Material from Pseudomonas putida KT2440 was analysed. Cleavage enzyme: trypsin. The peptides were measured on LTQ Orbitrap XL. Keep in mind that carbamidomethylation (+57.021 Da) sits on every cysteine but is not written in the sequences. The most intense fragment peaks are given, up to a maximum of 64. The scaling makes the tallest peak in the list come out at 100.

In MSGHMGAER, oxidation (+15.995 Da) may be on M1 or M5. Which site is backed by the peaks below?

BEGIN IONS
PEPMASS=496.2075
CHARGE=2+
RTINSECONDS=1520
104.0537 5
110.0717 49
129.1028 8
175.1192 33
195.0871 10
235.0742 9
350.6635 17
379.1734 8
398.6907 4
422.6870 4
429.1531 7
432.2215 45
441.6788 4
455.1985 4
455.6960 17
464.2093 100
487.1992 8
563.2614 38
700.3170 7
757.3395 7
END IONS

The modification sits at M1, so the peptide is M(ox)SGHMGAER. What is seen for b2 at 235.0742, y6++ at 350.6635 and y5 at 563.2614 fits M1 and does not fit M5.

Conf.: 99%
Annotated peaks:
- prec-CH4SO++, 464.21
- imm H, 110.07
- y4, 432.22
- y5, 563.26
- y1, 175.12
- y6++, 350.66
- internal GH, 195.09
- b2, 235.07
- y7++, 379.17
- prec-H2O++, 487.20
- y6, 700.32
- b4, 429.15
- y7, 757.34
- imm M, 104.05
- y8++, 422.69